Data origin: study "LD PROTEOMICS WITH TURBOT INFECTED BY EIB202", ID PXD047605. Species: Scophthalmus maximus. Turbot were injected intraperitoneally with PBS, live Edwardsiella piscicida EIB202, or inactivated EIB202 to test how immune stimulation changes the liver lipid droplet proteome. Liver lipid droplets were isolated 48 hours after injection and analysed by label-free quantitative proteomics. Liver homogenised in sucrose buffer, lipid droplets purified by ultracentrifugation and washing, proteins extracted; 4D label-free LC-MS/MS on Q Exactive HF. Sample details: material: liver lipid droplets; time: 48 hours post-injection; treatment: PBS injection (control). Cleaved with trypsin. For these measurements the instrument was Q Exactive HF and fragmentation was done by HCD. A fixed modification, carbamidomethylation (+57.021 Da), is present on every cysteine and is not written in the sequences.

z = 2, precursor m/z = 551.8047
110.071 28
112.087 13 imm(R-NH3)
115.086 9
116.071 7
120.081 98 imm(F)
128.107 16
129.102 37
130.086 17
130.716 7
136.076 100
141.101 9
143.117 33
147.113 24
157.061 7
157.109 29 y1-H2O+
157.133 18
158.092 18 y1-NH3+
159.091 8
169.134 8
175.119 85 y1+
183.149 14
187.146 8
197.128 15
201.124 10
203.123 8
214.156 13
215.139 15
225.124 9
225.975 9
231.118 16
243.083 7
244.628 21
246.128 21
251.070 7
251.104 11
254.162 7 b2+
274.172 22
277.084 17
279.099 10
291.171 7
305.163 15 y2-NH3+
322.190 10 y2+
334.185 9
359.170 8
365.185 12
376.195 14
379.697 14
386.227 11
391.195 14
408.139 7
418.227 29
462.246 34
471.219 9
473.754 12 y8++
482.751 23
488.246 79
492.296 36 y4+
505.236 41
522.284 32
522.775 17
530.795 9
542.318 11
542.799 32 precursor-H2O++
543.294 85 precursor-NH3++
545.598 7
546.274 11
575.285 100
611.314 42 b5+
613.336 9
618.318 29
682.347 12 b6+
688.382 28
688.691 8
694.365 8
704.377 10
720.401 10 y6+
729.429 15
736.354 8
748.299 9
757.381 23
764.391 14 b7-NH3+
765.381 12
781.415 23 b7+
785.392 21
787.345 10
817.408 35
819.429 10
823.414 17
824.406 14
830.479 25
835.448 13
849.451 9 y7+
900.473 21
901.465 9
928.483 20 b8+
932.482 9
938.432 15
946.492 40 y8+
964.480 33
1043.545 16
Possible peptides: {"RPELDAVFR": "99%"}
Chemical formula: C49H79N15O14
Calculated monoisotopic mass: 1101.5931 Da
Mass error: +1.6 ppm
Matched intensity: 30%
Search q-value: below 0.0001
Neutral mass: 1101.595 Da
Probable second peptide in the scan: YDEMVVSMK (2+, m/z 551.25): 147.113 [y1+] | 279.099 [b2+] | 365.185 [y3+] | 408.139 [b3+] | 694.365 [y6+] | 938.432 [y8+]